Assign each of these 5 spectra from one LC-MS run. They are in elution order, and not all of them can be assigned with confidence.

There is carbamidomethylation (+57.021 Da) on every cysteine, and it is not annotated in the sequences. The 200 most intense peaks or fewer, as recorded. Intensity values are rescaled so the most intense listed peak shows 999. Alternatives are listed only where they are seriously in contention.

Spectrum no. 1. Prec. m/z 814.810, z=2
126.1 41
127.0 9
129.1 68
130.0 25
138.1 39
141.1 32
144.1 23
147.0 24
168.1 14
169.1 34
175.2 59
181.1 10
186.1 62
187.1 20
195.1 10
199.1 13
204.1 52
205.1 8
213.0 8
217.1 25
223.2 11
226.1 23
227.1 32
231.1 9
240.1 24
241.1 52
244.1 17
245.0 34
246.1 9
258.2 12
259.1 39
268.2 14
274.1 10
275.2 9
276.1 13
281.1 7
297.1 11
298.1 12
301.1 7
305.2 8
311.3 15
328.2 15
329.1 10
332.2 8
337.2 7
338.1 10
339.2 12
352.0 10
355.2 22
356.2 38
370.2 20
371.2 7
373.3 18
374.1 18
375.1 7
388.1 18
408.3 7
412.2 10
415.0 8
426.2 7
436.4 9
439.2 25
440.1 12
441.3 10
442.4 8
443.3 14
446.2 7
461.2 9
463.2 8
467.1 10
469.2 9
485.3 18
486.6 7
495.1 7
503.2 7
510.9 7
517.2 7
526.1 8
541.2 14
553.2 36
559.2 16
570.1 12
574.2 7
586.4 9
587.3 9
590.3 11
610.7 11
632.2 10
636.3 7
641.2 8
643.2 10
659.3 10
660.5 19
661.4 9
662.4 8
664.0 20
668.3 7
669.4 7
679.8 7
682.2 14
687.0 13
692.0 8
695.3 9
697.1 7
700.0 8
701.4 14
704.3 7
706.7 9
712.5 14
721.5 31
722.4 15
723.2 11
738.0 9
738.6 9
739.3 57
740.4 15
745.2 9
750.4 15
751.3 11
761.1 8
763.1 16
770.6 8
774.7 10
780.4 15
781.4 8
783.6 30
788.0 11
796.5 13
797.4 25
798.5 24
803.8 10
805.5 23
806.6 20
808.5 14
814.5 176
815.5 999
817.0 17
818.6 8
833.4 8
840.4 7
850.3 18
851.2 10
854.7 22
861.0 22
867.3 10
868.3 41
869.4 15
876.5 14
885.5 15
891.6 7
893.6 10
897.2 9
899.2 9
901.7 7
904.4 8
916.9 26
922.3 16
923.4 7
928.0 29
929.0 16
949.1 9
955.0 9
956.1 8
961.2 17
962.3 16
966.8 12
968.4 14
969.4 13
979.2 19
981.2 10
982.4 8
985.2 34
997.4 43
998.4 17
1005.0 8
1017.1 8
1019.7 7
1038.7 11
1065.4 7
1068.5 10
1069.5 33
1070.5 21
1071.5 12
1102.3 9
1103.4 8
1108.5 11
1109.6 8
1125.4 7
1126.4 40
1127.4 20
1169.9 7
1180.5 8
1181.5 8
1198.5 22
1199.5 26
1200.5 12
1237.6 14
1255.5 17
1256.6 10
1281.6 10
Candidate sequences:
* EDEEEEEGENYQ(+0.98)K: 0.99
Calculated mass: 1627.6009 Da; Intensity explained: 14%; Protein: Secretogranin-1 (CHGB, P05060); Location: 163-175
Annotation: 129.1 is y1-H2O, 147.0 is y1, 217.1 is a2, 227.1 is b2-H2O, 245.0 is b2, 276.1 is y2, 374.1 is b3, 439.2 is y3, 503.2 is b4, 553.2 is y4, 632.2 is b5, 682.2 is y5, 739.3 is y6, 740.4 is y6 isotope, 805.5 is p-H2O 2+, 868.3 is y7, 869.4 is y7 isotope, 997.4 is y8, 998.4 is y8 isotope, 1126.4 is y9, 1127.4 is y9 isotope, 1255.5 is y10, 1256.6 is y10 isotope

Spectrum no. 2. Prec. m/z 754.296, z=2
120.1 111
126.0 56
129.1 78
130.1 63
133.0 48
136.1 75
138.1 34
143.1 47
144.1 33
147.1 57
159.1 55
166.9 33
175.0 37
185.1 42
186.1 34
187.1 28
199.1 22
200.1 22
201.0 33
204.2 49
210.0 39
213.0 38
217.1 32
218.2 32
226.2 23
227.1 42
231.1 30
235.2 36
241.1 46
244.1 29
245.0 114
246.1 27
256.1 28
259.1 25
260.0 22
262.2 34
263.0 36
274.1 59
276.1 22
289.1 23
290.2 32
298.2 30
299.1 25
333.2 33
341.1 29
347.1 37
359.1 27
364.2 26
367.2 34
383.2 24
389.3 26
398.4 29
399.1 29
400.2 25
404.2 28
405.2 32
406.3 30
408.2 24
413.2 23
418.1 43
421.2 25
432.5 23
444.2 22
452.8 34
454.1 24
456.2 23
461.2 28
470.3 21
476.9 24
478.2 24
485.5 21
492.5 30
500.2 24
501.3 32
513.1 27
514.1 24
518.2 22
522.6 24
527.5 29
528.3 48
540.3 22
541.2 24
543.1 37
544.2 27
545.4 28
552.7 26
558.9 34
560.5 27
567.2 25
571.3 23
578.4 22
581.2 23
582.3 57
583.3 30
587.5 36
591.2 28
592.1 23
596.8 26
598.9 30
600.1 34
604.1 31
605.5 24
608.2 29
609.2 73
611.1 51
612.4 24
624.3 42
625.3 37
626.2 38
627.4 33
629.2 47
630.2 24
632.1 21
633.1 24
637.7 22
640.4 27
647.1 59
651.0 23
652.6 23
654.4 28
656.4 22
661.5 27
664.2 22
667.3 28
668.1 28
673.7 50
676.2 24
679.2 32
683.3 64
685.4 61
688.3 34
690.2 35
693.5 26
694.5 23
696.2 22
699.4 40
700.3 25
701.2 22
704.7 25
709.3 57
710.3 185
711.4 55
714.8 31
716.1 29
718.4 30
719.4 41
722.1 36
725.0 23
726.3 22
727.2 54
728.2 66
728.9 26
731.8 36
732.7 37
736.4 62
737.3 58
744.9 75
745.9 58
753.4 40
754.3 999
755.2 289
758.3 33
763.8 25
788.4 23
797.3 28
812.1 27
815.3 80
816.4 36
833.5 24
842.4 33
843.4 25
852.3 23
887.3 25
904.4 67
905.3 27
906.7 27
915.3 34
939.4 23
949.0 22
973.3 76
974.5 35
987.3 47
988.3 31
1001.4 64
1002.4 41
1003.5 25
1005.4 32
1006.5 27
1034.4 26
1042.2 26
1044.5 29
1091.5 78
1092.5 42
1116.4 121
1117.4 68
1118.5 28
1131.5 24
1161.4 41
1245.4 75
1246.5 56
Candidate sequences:
* ESCSASMMYQEGK: 0.75
Annotation: 129.1 is y1-H2O, 136.1 is Y immonium, 147.1 is y1, 199.1 is b2-H2O, 204.2 is y2, 217.1 is b2, 333.2 is y3, 359.1 is b3-H2O, 461.2 is y4, 624.3 is y5, 973.3 is y8, 974.5 is y8 isotope, 1044.5 is y9, 1131.5 is y10

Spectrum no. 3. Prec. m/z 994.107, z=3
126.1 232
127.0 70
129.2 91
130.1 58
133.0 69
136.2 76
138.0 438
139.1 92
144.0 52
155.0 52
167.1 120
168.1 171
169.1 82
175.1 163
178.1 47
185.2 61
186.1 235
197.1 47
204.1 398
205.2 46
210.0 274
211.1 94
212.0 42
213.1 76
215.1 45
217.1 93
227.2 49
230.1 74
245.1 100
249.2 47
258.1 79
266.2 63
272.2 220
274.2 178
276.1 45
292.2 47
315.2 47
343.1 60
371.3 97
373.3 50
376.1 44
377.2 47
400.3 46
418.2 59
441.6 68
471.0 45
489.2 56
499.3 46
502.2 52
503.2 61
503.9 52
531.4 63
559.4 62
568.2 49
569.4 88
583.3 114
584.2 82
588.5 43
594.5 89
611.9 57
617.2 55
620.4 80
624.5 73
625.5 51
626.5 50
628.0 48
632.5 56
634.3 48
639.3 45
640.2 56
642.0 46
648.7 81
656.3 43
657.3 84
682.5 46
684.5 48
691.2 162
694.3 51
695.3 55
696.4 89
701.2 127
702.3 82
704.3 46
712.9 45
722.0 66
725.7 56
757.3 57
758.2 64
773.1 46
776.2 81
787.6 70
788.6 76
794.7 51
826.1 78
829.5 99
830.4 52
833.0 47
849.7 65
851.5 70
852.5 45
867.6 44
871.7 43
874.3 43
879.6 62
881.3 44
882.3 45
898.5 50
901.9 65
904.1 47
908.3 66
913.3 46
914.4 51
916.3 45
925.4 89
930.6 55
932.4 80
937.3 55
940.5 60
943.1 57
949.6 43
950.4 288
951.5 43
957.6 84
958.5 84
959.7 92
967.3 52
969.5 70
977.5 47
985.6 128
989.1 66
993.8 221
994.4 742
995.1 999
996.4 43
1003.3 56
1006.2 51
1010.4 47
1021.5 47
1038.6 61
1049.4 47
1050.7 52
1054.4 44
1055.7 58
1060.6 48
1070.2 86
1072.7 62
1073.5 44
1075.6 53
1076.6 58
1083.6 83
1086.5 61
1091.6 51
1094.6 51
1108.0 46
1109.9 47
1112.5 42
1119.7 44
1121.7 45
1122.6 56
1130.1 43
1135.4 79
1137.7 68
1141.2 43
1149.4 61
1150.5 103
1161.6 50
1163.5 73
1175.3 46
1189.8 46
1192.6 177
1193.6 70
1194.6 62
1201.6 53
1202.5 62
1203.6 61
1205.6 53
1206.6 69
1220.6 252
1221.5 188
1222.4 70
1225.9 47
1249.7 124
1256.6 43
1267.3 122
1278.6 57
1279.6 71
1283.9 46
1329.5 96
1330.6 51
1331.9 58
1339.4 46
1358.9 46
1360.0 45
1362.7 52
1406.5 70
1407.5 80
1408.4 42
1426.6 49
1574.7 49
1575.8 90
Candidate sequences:
* CPPGAHACGPCLQPFQEDQQGLCVPR via the M+1 peak: 0.70
* CPPGAHACGPCLQ(+0.98)PFQEDQQGLCVPR: 0.15
Protein: Neural proliferation differentiation and control protein 1 (NPDC1, Q9NQX5); Location: 56-81
Annotation (first sequence): 133.0 is a1, 175.1 is y1, 186.1 is y3 2+, 258.1 is b2, 272.2 is y2, 371.3 is y3, 620.4 is b6, 691.2 is b7, 701.2 is y6, 787.6 is y13 2+, 829.5 is y7, 830.4 is y7 isotope, 1201.6 is y10, 1278.6 is b12, 1329.5 is y11, 1330.6 is y11 isotope, 1406.5 is b13

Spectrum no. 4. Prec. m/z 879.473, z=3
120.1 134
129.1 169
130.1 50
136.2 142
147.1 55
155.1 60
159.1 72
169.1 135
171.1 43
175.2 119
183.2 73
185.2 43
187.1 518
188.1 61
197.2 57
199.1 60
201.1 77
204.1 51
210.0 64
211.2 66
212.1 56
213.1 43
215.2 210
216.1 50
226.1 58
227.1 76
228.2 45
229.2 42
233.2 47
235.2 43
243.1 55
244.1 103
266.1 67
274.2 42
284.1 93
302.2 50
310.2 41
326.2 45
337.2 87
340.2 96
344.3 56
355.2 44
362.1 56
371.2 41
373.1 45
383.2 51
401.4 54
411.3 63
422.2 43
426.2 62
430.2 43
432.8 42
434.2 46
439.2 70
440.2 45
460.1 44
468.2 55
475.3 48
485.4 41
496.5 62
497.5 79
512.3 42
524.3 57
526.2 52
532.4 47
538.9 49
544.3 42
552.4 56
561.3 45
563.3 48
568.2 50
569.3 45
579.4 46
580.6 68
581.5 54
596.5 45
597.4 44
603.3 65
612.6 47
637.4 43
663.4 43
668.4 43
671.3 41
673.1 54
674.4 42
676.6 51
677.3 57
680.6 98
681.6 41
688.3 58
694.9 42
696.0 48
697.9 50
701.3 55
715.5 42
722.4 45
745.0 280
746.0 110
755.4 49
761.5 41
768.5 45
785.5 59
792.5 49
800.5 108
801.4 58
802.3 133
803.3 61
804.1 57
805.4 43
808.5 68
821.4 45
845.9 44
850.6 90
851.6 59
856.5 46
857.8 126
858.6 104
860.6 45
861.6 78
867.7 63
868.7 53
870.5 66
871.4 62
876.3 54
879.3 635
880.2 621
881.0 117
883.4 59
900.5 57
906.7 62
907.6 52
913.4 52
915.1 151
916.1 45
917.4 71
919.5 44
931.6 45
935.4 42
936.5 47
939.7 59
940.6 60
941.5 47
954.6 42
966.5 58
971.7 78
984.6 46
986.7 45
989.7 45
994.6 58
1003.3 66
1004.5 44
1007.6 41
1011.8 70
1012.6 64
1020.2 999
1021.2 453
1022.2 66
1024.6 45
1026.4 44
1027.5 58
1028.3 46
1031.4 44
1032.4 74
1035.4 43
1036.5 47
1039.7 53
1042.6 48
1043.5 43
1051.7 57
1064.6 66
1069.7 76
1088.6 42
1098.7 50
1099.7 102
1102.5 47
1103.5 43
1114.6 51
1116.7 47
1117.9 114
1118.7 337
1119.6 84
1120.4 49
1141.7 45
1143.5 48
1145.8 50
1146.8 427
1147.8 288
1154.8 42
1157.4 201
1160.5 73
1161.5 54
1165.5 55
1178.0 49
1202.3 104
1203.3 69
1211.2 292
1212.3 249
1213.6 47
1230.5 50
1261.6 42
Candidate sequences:
* TLEGPVPLEVIVIDQN(+0.98)DNRPIFR via the M+1 peak: 0.70
* TLEGPVPLEVIVIDQ(+0.98)NDNRPIFR via the M+1 peak: 0.10
* TLEGPVPLEVIVIDQ(+0.98)N(+0.98)DNRPIFR: 0.05
Deamidation and a 13C precursor both add about 1 Da.
Protein: Cadherin-13 (CDH13, P55290); Location: 224-246
Annotation (first sequence): 120.1 is F immonium, 175.2 is y1, 187.1 is a2, 215.2 is b2, 344.3 is b3, 532.4 is y4, 680.6 is y17 3+, 802.3 is y6 or b15 2+, 850.6 is y14 2+, 915.1 is y15 2+, 936.5 is b9, 1020.2 is y17 2+, 1117.9 is y19 2+, 1146.8 is y20 2+, 1157.4 is b21 2+, 1160.5 is y9, 1161.5 is y9 isotope, 1202.3 is y21-H2O 2+, 1211.2 is y21 2+

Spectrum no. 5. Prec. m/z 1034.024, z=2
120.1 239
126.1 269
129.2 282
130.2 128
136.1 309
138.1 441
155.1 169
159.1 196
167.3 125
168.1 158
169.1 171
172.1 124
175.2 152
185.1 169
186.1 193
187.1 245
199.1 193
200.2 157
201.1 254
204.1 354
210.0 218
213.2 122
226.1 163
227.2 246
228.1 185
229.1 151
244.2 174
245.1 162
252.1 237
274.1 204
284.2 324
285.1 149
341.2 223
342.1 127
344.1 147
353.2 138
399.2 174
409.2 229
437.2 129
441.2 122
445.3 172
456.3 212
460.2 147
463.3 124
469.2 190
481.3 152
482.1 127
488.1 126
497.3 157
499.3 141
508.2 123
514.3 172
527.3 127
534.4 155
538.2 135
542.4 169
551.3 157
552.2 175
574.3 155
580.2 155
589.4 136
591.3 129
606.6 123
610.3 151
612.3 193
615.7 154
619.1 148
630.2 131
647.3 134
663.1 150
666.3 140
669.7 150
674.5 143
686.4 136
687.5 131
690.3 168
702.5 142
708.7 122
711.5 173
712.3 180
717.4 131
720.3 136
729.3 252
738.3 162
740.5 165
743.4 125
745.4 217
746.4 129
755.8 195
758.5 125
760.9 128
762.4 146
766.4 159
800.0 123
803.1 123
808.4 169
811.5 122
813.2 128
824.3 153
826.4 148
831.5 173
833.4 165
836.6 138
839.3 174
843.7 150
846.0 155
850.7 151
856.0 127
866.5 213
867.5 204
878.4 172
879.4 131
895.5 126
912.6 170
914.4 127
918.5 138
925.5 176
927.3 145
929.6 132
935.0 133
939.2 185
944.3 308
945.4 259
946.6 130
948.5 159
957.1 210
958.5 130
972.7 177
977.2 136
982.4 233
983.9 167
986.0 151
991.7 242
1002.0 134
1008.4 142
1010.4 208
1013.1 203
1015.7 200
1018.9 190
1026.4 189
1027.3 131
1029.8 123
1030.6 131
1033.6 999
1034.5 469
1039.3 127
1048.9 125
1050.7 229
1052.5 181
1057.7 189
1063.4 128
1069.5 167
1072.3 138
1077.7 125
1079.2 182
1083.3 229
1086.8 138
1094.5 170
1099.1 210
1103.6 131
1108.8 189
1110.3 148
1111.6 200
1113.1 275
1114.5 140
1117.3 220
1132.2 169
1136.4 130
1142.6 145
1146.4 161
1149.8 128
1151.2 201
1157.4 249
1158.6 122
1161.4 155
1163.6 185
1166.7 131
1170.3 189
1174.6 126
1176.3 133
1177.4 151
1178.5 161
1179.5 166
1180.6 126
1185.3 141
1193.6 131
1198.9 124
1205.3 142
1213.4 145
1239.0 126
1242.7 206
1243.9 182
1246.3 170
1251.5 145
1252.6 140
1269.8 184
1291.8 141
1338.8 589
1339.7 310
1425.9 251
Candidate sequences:
* ADGPWDSPALILELEDAVR: 0.99
Calculated mass: 2066.0320 Da; Intensity explained: 13%; Protein: Neuronal pentraxin receptor (NPTXR, O95502); Location: 180-198
Annotation: 169.1 is b2-H2O, 175.2 is y1, 187.1 is b2, 226.1 is b3-H2O, 244.2 is b3, 274.1 is y2, 341.2 is b4, 460.2 is y4, 499.3 is a5, 527.3 is b5, 589.4 is y5, 702.5 is y6, 729.3 is b7, 808.4 is b8-H2O, 826.4 is b8, 831.5 is y7, 944.3 is y8, 1010.4 is b10, 1057.7 is y9, 1338.8 is y12, 1339.7 is y12 isotope, 1425.9 is y13

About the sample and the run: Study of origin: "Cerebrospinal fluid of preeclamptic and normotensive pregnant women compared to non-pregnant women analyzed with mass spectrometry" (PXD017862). Taxon: Homo sapiens. The study asks whether pregnancy-related proteins in cerebrospinal fluid are associated with preeclampsia. CSF collected at spinal anesthesia from preeclamptic women, normotensive pregnant women and non-pregnant women was compared by label-free proteomics. Enzymatic digestion was performed using trypsin. Instrument: Orbitrap Fusion Lumos, HCD. Low-resolution MS/MS; allow 0.5 m/z on fragment masses.